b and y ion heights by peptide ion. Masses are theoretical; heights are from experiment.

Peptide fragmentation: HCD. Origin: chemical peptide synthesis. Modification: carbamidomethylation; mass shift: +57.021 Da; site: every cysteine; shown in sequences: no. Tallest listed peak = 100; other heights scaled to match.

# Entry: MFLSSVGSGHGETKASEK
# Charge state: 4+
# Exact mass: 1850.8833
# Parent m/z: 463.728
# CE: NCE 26
  Ion m/z  I(rel) % assignment
=============================
  147.113         8       y1+
  276.155         2       y2+
  279.116        30       b2+
  332.187         4      y6++
  363.187         3       y3+
  377.519         2    y11+++
  392.200         6       b3+
  396.527        10    y12+++
  425.219         2      y8++
  429.549         5    y13+++
  434.225         4       y4+
  458.560         4    y14+++
  487.571        12    y15+++
  493.749         3      y9++
  522.259         6     y10++
  525.265        14    y16+++
  565.775        11     y11++
  574.288         6    y17+++
  594.286        94     y12++
  643.820        28     y13++
  687.336        59     y14++
  722.354         4       b7+
  730.852       100     y15++
  787.394         8     y16++
  792.410         1       y7+
  849.431         6       y8+
 1187.565         2      y12+
$$$$

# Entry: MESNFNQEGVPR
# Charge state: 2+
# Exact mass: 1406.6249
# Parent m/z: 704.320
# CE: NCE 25
  Ion m/z  I(rel) % assignment
=============================
  175.119        15       y1+
  261.090        37       b2+
  272.172       100       y2+
  348.122         5       b3+
  371.240         5       y3+
  428.262        21       y4+
  557.304        19       y5+
  574.278         8     y10++
  609.234         6       b5+
  685.363        23       y6+
  799.406        43       y7+
  946.474        32       y8+
 1060.517        24       y9+
 1136.468        13      b10+
 1147.549        61      y10+
$$$$

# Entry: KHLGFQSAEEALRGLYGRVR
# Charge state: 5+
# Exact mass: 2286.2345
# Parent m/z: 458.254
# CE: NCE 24
  Ion m/z  I(rel) % assignment
=============================
  175.119         1       y1+
  218.637         1      b4++
  266.161         2       b2+
  292.171         4      b5++
  356.200         8      b6++
  363.893         1     y9+++
  379.245         3       b3+
  387.572         4    y10+++
  399.716         3      b7++
  430.586         5    y11+++
  435.235         1      b8++
  436.267         2       b4+
  473.600        20    y12+++
  497.279        28    y13+++
  499.756         1      b9++
  526.290       100    y14+++
  568.976        12    y15+++
  580.854         1     y10++
  583.335         3       b5+
  617.999         1    y16+++
  637.006         2    y17+++
  645.375         1     y11++
  709.897         1     y12++
  711.394         2       b6+
$$$$

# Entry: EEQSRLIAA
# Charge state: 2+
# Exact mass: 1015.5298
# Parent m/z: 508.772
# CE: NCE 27
  Ion m/z  I(rel) % assignment
=============================
  161.092       100       y2+
  259.092        13       b2+
  274.176         6       y3+
  315.646         3      b5++
  372.188        25      b6++
  379.730         4      y7++
  387.151         2       b3+
  428.730         9      b7++
  464.248        12      b8++
  543.361         7       y5+
  630.284        13       b5+
  630.393        39       y6+
  743.368        52       b6+
  758.452        54       y7+
  856.452        80       b7+
  887.495         3       y8+
  927.489        11       b8+
$$$$

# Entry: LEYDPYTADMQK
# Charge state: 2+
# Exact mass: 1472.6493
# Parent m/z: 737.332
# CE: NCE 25
  Ion m/z  I(rel) % assignment
=============================
  147.113         4       y1+
  243.134        81       b2+
  275.171         3       y2+
  406.197         5       b3+
  477.223        38      y8++
  521.224        24       b4+
  534.737         6      y9++
  592.276         9       y5+
  616.269         7     y10++
  618.277         2       b5+
  693.324        11       y6+
  781.340         2       b6+
  856.387         8       y7+
  882.388         1       b7+
  953.425       100       b8+
  953.440       100       y8+
 1068.452        34       b9+
 1068.467        34       y9+
 1231.530        56      y10+
 1360.573         5      y11+
$$$$

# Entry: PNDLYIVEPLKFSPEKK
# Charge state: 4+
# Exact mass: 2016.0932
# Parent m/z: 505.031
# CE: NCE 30
  Ion m/z  I(rel) % assignment
=============================
  147.113         8       y1+
  212.103         4       b2+
  251.155         2      y4++
  275.208        12       y2+
  294.671         1      y5++
  327.130        33       b3+
  358.550         7     y9+++
  404.250         1       y3+
  432.253         5      y7++
  434.587         1    y11+++
  440.214        36       b4+
  472.282         1    y12+++
  488.795         4      y8++
  501.303        10       y4+
  537.321       100      y9++
  588.335         7       y5+
  601.843        22     y10++
  603.277        53       b5+
  651.377        47     y11++
  707.919        15     y12++
  716.361        26       b6+
  735.404        12       y6+
  789.451         2     y13++
  815.430         4       b7+
  863.499        10       y7+
  976.583         2       y8+
 1073.635         8       y9+
 1202.678         1      y10+
$$$$

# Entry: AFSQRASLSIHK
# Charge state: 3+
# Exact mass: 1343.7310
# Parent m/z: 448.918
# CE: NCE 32
  Ion m/z  I(rel) % assignment
=============================
  147.113        23       y1+
  219.113        13       b2+
  284.172        25       y2+
  397.256         2       y3+
  484.288         9       y4+
  520.304         7      y9++
  563.820       100     y10++
  637.354        26     y11++
  684.404         5       y6+
  748.374         3       b7+
  755.441         5       y7+
$$$$

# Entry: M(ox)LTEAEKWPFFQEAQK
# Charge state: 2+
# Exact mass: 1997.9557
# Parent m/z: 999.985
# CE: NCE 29
  Ion m/z  I(rel) % assignment
=============================
  147.113         7       y1+
  261.127        21       b2+
  275.171         9       y2+
  346.208        11       y3+
  475.251        15       y4+
  491.217         4       b4+
  562.254         9       b5+
  603.310         6       y5+
  691.297        10       b6+
  750.378        10       y6+
  754.880         5     y12++
  819.392         7       b7+
  819.402         7     y13++
  869.925        11     y14++
  897.446         6       y7+
  994.499       100       y8+
 1005.471        32       b8+
 1180.579        53       y9+
 1308.674        20      y10+
 1437.716        14      y11+
 1508.753        14      y12+
 1524.719         5      b12+
 1637.796         5      y13+
 1724.799         5      b14+
 1738.844         5      y14+
$$$$

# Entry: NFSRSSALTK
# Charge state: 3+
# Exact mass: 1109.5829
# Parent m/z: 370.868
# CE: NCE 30
  Ion m/z  I(rel) % assignment
=============================
  147.113        60       y1+
  181.126         6      y3++
  216.644         2      y4++
  248.160        73       y2+
  262.119         1       b2+
  361.245        40       y3+
  381.727        11      y7++
  425.243       100      y8++
  432.282        22       y4+
  498.777        25      y9++
  519.314         6       y5+
  592.284         1       b5+
  606.346         5       y6+
$$$$

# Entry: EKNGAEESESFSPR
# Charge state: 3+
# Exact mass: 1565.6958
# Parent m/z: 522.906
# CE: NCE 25
  Ion m/z  I(rel) % assignment
=============================
  136.589         1      y2++
  175.119         2       y1+
  180.106         1      y3++
  253.640         5      y4++
  258.145         2       b2+
  272.172        14       y2+
  297.156         8      y5++
  315.148         1      b6++
  359.204        43       y3+
  361.677         1      y6++
  372.188         1       b3+
  379.669         3      b7++
  405.193         2      y7++
  423.185         3      b8++
  487.707         5      b9++
  500.246         2       b5+
  506.272        46       y4+
  531.223         4     b10++
  534.236         1      y9++
  593.304       100       y5+
  604.757         1     b11++
  629.289         5       b6+
  648.273         1     b12++
  655.286         1     y12++
  719.334         1     y13++
  722.347        23       y6+
  758.332         8       b7+
  809.379        21       y7+
  845.364         6       b8+
  938.421         4       y8+
  974.406         5       b9+
 1061.438         2      b10+
 1067.464         1       y9+
$$$$

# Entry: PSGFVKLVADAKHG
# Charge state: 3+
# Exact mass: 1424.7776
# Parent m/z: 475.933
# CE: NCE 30
  Ion m/z  I(rel) % assignment
=============================
  185.092        25       b2+
  213.098       100       y2+
  242.114        19       b3+
  299.651         5      y6++
  308.676         5      b6++
  341.193         7       y3+
  349.185        13      y7++
  365.218        24      b7++
  389.182        43       b4+
  405.727         8      y8++
  412.230        19       y4+
  414.753         9      b8++
  469.775        14      y9++
  488.250        35       b5+
  519.309         8     y10++
  527.257        20       y5+
  592.843         5     y11++
  598.294        77       y6+
  616.345        14       b6+
  621.354        26     y12++
  664.870        82     y13++
  697.363        55       y7+
  729.429        10       b7+
  810.447        29       y8+
  938.542        12       y9+
$$$$

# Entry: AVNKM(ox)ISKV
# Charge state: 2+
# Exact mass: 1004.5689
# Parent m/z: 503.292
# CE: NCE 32
  Ion m/z  I(rel) % assignment
=============================
  118.086        10       y1+
  171.113        74       b2+
  246.181        46       y2+
  285.156        20       b3+
  333.213        30       y3+
  361.217         6      y6++
  380.705         4      b7++
  413.251        19       b4+
  418.239        73      y7++
  444.752        11      b8++
  446.297        14       y4+
  467.773        31      y8++
  560.286        27       b5+
  593.333        32       y5+
  673.370        34       b6+
  721.428        31       y6+
  760.402        32       b7+
  835.471       100       y7+
  888.497         5       b8+
  934.539         3       y8+
$$$$

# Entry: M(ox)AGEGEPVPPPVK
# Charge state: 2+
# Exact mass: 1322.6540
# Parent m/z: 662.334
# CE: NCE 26
  Ion m/z  I(rel) % assignment
=============================
  147.113         3       y1+
  219.080        34       b2+
  246.181         1       y2+
  276.101         5       b3+
  343.234         7       y3+
  367.234         2      y7++
  405.144        22       b4+
  440.287        16       y4+
  462.165         5       b5+
  537.340       100       y5+
  591.208        27       b6+
  636.408         2       y6+
  688.261         3       b7+
  733.461        64       y7+
  787.329        28       b8+
  862.503         6       y8+
  884.382         4       b9+
  919.525        35       y9+
  981.435         1      b10+
 1048.567        11      y10+
 1105.589        33      y11+
 1176.626         5      y12+
$$$$